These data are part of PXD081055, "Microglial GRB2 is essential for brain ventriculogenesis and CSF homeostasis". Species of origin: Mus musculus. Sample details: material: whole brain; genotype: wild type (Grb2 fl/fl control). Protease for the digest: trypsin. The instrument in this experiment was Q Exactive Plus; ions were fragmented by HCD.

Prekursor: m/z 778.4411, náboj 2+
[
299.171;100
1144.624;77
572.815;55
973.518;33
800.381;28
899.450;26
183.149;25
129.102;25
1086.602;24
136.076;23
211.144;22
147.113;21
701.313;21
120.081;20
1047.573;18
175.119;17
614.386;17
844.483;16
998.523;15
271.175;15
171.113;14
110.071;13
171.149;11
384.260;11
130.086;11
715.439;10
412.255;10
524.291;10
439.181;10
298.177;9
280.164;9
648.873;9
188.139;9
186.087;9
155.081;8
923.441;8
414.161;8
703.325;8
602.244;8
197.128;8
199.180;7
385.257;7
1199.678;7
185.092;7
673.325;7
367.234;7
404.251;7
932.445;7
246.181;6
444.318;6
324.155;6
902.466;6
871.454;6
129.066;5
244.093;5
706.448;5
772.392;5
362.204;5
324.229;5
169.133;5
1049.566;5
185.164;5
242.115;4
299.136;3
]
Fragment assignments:
- 299.17: b3
- 1144.62: y10
- 572.82: y10++
- 129.10: y1-H2O
- 136.08: immonium Y
- 147.11: y1
- 701.31: int. PPEDYV
- 1047.57: y9
- 271.18: a3
- 171.11: b2
- 384.26: a4
- 130.09: y1-NH3
- 412.26: b4
- 524.29: y9++
- 439.18: int. PPED
- 703.33: int. PEDYVV
- 602.24: int. PPEDY
- 246.18: y2
- 444.32: y4
- 324.16: int. PPE
- 706.45: y6
- 362.20: int. YVV
Assignment: LGQLPPEDYVVVVK
Est. probability: 0.99
Modified residues: none; Precursor mass error: +1.2 ppm; Protein match: Protein-tyrosine kinase 2-beta (Ptk2b, Q9QVP9); Location: 898-911; Protein's organism: Mus musculus; Precursor neutral mass: 1554.868 Da; Order not shown by the fragments: L1-G2, P6-D8, Y9-V10